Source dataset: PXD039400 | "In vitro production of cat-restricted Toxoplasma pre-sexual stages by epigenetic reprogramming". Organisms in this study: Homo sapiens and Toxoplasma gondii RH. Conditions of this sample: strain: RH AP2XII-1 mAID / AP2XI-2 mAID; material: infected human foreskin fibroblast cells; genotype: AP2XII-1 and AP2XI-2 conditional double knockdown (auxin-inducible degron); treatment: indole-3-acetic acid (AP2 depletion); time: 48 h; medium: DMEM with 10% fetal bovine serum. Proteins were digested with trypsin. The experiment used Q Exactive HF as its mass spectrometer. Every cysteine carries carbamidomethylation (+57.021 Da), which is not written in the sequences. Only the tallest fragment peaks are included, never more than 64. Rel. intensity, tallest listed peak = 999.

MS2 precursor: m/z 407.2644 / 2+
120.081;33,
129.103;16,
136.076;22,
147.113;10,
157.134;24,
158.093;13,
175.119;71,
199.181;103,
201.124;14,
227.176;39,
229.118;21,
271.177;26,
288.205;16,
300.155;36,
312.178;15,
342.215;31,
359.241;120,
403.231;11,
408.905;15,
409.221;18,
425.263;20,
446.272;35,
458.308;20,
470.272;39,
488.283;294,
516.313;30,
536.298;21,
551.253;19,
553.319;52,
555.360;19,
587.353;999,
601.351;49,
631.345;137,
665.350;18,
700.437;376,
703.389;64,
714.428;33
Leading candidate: LLVEALR
Estimated confidence: 90%
Other contenders: none
Modifications: none
Chemical formula: C37H68N10O10
Calculated mass: 812.5120 Da
Mass error: +2.8 ppm
Share of listed intensity explained: 76%
Precursor neutral mass: 812.514 Da
Order not fixed by the main ion series: none
Assignments: 175.119 = y1; 288.205 = y2; 359.241 = y3; 488.283 = y4; 587.353 = y5; 700.437 = y6; 227.176 = b2; 158.093 = y1-NH3; 271.177 = y2-NH3; 342.215 = y3-NH3; 470.272 = y4-H2O; 199.181 = a2; 201.124 = VE-CO internal; 229.118 = VE internal; 300.155 = VEA internal